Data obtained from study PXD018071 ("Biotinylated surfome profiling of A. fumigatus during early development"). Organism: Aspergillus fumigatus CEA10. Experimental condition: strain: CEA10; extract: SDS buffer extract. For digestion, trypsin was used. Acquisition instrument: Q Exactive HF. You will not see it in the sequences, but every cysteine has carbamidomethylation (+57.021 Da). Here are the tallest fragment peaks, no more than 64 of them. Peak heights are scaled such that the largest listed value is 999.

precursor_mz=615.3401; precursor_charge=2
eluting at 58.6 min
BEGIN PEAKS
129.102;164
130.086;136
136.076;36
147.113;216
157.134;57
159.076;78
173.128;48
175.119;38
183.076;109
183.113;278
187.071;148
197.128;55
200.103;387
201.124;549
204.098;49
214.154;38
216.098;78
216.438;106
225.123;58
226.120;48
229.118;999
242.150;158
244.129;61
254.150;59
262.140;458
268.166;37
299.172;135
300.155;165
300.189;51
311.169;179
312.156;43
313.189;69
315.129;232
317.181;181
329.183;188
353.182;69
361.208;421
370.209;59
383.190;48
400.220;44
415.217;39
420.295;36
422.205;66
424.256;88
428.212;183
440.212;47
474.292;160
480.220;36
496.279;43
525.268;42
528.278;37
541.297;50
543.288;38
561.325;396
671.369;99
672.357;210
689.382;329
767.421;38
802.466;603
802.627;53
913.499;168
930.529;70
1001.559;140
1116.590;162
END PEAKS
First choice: LDAQLQSIVDK
Estimated probability: 0.99
Modified residues: none | Elemental formula: C53H92N14O19 | Precursor error: -0.5 ppm | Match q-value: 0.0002 | Source protein: Acetyl-CoA carboxylase (CUT6, A0A9P8NP38) | Location: 851-861 | Protein's organism: Aspergillus fumigatus
Peak labels:
BEGIN PEAKS
129.102;164 = y1-H2O
130.086;136 = y1-NH3
136.076;36 = none
147.113;216 = y1
157.134;57 = none
159.076;78 = internal-DA-CO
173.128;48 = none
175.119;38 = none
183.076;109 = none
183.113;278 = none
187.071;148 = internal-DA
197.128;55 = none
200.103;387 = internal-AQ
201.124;549 = a2
204.098;49 = none
214.154;38 = internal-QL-CO
216.098;78 = internal-QS
216.438;106 = none
225.123;58 = none
226.120;48 = none
229.118;999 = b2
242.150;158 = internal-QL
244.129;61 = y2-H2O
254.150;59 = none
262.140;458 = y2
268.166;37 = none
299.172;135 = none
300.155;165 = b3
300.189;51 = none
311.169;179 = internal-LQS-H2O
312.156;43 = none
313.189;69 = internal-AQL
315.129;232 = internal-DAQ
317.181;181 = none
329.183;188 = internal-LQS
353.182;69 = none
361.208;421 = y3
370.209;59 = internal-QLQ
383.190;48 = none
400.220;44 = a4
415.217;39 = internal-SIVD
420.295;36 = none
422.205;66 = none
424.256;88 = none
428.212;183 = b4
440.212;47 = none
474.292;160 = y4
480.220;36 = none
496.279;43 = none
525.268;42 = none
528.278;37 = none
541.297;50 = b5
543.288;38 = none
561.325;396 = y5
671.369;99 = y6-H2O
672.357;210 = y6-NH3
689.382;329 = y6
767.421;38 = none
802.466;603 = y7
802.627;53 = none
913.499;168 = y8-NH3
930.529;70 = y8
1001.559;140 = y9
1116.590;162 = y10
END PEAKS